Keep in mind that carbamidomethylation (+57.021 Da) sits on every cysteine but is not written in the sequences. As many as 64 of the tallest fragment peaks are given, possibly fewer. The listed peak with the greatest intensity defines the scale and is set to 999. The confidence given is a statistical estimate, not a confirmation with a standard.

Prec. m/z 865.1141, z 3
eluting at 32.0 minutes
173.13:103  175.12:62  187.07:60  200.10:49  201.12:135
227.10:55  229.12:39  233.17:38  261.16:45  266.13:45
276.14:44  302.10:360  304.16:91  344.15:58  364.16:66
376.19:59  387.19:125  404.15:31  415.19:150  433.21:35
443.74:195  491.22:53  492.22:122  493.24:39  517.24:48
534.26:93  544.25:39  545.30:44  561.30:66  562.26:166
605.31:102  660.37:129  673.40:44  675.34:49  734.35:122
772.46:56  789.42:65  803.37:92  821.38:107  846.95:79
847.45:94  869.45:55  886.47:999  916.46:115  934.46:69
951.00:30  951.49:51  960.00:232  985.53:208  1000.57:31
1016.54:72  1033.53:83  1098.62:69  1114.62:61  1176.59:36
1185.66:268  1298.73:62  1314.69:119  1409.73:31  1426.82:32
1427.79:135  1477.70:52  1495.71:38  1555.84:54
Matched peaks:
y1: 175.12
y2: 304.16
y3: 433.21
y4: 561.30
y5: 660.37
y6: 789.42
y7: 886.47
y7 2+: 443.74
y8: 985.53
y9: 1098.62
y10: 1185.66
y11: 1314.69
y12: 1427.79
y13: 1555.84
y14 2+: 846.95
y16 2+: 960.00
y17 2+: 1016.54
b2: 187.07
b3: 302.10
b4: 415.19
b5: 562.26
b6: 675.34
b13: 1495.71
y7-NH3: 869.45
y16-H2O 2+: 951.00
y16-NH3 2+: 951.49
b5-H2O: 544.25
b13-H2O: 1477.70
a4: 387.19
a5: 534.26
internal SI-CO: 173.13
internal SI: 201.12
internal PE: 227.10
internal DL: 229.12
internal LF-CO: 233.17
internal LF: 261.16
internal HQ: 266.13
internal PEH: 364.16
internal DLF: 376.19
internal PEHQ: 492.22
internal PEHQL: 605.31
internal PEHQLE: 734.35
y14 2+ M+1: 847.45
Peptide matches: {"ADDLFIPEHQLESIVPEVKEER": "50%", "ADDLFLPEHQLESIVPEVKEER": "50%"}
Precursor neutral mass: 2592.320 Da

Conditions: Sample source (organism): Fusobacterium nucleatum subsp. nucleatum ATCC 23726. Enzyme used for proteolysis: trypsin. Acquired on Orbitrap Fusion with HCD.